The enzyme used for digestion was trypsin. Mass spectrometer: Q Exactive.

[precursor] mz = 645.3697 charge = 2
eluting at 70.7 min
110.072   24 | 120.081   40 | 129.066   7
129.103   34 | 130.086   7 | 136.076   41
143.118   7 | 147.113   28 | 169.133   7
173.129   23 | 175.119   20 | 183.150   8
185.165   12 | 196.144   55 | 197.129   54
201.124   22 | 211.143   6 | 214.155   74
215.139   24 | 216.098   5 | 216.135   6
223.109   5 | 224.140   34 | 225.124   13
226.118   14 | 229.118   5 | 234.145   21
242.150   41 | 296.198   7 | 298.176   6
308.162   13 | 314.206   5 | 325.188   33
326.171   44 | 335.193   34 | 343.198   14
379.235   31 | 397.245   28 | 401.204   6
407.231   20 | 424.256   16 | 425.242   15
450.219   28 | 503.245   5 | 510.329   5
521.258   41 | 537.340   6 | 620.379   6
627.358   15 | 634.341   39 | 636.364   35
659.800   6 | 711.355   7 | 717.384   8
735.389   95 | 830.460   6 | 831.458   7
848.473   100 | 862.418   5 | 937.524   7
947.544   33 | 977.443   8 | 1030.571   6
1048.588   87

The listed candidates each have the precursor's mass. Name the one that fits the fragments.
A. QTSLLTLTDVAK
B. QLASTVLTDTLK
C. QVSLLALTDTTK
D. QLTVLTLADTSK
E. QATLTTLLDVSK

Best fit: D

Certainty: 0.99
Matched peaks: 848.473 y8; 735.389 y7; 1048.588 y10; 214.155 a2; 197.129 int(LT-H2O); 326.171 b3-NH3; 242.150 b2; 521.258 y5; 634.341 y6; 636.364 precursor-H2O²⁺; 129.103 y1-H2O; 335.193 y3; 224.140 b2-H2O; 325.188 b3-H2O; 947.544 y9; 450.219 y4; 147.113 y1; 215.139 int(LT); 173.129 int(TV-CO); 201.124 int(TV); 234.145 y2; 424.256 b4-H2O; 425.242 b4-NH3; 343.198 b3; 225.124 b2-NH3; 717.384 y7-H2O; 130.086 y1-NH3; 296.198 int(LTV-H2O); 216.135 y2-H2O; 1030.571 y10-H2O; 401.204 int(TLAD); 537.340 b5-H2O; 830.460 y8-H2O; 503.245 y5-H2O; 314.206 int(LTV)